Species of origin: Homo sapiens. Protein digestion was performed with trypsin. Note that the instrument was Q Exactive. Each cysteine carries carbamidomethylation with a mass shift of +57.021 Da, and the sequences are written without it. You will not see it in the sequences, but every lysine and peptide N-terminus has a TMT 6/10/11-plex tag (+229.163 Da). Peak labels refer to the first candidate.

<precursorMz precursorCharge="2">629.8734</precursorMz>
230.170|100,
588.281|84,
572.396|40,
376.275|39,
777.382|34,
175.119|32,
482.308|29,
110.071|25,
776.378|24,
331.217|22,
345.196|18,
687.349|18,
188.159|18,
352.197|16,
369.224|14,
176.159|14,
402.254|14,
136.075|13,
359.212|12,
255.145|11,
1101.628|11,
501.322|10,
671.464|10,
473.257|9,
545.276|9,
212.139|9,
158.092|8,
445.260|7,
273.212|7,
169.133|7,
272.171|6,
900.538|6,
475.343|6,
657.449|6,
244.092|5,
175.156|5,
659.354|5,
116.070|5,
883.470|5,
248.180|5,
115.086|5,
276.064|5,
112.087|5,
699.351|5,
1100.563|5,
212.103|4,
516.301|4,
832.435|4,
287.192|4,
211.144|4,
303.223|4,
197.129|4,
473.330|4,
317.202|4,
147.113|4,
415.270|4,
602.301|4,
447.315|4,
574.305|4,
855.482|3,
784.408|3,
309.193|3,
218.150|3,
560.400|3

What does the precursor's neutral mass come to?
1257.732 Da = 2 × (m/z − 1.00728).

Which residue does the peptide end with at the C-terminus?
K = lysine.

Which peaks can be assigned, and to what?
| m/z | ion |
|---|---|
| 376.275 | y1 +K |
| 475.343 | y2 +V |
| 572.396 | y3 +P |
| 671.464 | y4 +V |
| 345.196 | b1 +D |
| 473.257 | b2 +Q |
| 588.281 | b3 +D |
| 687.349 | b4 +V |
| 784.408 | b5 +P |
| 883.470 | b6 +V |
| 317.202 | a1 |
| 445.260 | a2 |
| 659.354 | a4 |
| 855.482 | a6 |
| 230.170 | tag ion |

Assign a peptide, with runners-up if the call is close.
  DQDVPVK [99%]

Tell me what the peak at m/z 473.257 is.
m/z 473.257 is assigned as b2, that is, the first 2 residues (DQ), charge 1+.